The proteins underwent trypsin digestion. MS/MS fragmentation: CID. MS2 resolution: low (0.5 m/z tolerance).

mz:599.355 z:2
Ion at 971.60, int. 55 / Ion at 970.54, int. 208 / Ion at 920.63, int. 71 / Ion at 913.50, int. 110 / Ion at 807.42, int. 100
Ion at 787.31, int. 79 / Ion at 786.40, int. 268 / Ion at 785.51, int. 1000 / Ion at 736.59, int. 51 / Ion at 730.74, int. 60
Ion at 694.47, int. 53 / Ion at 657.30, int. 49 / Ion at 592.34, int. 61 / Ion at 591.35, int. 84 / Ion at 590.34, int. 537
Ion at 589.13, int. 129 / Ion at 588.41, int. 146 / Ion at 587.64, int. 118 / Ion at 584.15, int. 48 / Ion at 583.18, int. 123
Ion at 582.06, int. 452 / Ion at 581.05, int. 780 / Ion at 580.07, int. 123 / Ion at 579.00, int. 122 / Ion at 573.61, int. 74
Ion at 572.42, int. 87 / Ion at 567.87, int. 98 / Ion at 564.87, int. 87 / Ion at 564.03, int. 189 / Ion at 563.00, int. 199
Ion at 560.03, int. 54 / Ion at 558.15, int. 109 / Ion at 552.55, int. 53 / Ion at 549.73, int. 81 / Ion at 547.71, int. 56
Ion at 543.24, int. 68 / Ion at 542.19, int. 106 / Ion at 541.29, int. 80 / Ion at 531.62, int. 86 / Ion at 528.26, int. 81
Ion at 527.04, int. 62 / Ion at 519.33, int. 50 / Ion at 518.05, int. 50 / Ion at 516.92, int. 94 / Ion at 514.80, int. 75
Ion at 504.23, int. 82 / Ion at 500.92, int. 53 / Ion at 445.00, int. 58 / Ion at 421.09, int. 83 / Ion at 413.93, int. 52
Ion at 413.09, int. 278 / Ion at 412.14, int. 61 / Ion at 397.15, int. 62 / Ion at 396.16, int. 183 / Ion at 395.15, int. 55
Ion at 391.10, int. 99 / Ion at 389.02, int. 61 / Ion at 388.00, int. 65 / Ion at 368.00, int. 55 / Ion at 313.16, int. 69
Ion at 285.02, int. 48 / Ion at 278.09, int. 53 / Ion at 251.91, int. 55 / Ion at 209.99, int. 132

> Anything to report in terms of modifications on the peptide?
The answer is no.

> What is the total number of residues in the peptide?
12 residues in total.

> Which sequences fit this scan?
1. GGIGQPLALLMK: 99%

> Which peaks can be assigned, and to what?
278.09  y2
391.10  y3
504.23  y4
785.51  y7
913.50  y8
970.54  y9
542.19  y10^2
285.02  b4
413.09  b5
694.47  b8
807.42  b9
920.63  b10
209.99  b3-18
395.15  b5-18
396.16  b5-17
590.34  precursor-18^2
397.15  b5-17 M+1
413.93  b5 M+1
786.40  y7 M+1
971.60  y9 M+1